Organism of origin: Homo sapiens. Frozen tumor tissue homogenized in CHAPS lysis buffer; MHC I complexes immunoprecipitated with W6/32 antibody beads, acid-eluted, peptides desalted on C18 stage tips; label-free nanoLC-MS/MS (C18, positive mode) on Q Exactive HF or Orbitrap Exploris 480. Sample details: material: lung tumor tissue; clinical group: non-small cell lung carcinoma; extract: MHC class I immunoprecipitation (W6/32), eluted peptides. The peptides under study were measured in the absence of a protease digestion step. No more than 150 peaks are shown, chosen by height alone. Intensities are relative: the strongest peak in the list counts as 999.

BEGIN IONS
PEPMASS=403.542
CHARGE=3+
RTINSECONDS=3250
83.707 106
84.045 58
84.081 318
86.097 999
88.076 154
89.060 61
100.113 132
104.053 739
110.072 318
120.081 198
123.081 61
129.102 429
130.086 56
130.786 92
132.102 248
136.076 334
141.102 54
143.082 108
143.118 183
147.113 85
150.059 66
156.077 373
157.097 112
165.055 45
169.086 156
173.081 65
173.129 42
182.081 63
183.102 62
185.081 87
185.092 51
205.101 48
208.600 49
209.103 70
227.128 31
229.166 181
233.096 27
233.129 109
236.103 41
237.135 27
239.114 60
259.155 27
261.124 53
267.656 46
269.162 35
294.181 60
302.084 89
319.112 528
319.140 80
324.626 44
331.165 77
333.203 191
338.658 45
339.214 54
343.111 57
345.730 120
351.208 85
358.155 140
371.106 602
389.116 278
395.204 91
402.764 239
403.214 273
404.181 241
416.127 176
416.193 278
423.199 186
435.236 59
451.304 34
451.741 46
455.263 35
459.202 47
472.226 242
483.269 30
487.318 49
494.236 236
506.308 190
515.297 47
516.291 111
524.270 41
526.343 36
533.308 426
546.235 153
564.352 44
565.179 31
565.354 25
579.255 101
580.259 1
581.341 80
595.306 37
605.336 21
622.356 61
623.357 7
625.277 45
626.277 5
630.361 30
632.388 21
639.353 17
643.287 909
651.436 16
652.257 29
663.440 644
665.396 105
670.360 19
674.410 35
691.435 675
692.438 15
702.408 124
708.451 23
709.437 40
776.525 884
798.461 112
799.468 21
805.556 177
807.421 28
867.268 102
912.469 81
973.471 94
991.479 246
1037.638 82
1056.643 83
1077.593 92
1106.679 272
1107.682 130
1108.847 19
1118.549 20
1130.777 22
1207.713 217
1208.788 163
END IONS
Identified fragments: [(156.08, "y1+ +H"), (319.14, "y2+ +Y"), (416.19, "y3+ +P"), (208.60, "y3++"), (579.26, "y4+ +Y"), (338.66, "y5++ +P"), (533.31, "b5+"), (630.36, "b6+ +P"), (515.30, "b5-H2O+"), (84.08, "Imm-K-NH3"), (86.10, "Imm-L/I"), (110.07, "Imm-H"), (120.08, "Imm-F"), (136.08, "Imm-Y"), (580.26, "y4+ isotope")]
What it could be:
1) KLFSGPYPYH | 0.99
PTMs: none | Theoretical neutral mass: 1207.6026 Da | Matched intensity: 20% | Bonds covered: 5 of 9 | From protein: F-box only protein 38 (FBXO38, Q6PIJ6) | Species: Homo sapiens | Order not fixed by the main ion series: K1-G5